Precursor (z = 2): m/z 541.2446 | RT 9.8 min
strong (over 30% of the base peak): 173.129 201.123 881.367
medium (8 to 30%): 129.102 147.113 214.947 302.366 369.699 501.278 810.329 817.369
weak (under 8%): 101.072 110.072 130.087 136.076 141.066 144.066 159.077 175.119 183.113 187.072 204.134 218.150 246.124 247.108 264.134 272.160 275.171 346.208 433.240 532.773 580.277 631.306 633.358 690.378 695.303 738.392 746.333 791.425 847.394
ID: SLADN[Deamidated]M[Oxidation]SAAGK
ID confidence: 0.99
Modified residues: deamidation on N5 and oxidation on M6; Molecular formula: C42H72N12O19S; Error: -1.0 ppm; Explained intensity: 74%; Cleavages seen: 9 of 10; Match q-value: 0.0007; Stretches of unproven order: S1-L2
Ion assignments: 147.113 -> y1 | 204.134 -> y2 | 275.171 -> y3 | 346.208 -> y4 | 433.240 -> y5 | 580.277 -> y6 | 695.303 -> y7 | 810.329 -> y8 | 881.367 -> y9 | 201.123 -> b2 | 272.160 -> b3 | 129.102 -> y1-H2O | 130.087 -> y1-NH3 | 631.306 -> y7-CH4SO | 746.333 -> y8-CH4SO | 817.369 -> y9-CH4SO | 183.113 -> b2-H2O | 173.129 -> a2 | 141.066 -> SA-H2O internal | 159.077 -> SA internal | 187.072 -> AD internal

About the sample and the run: Organism of origin: Legionella pneumophila. Protease used: trypsin. Run on Q Exactive, fragmented with HCD.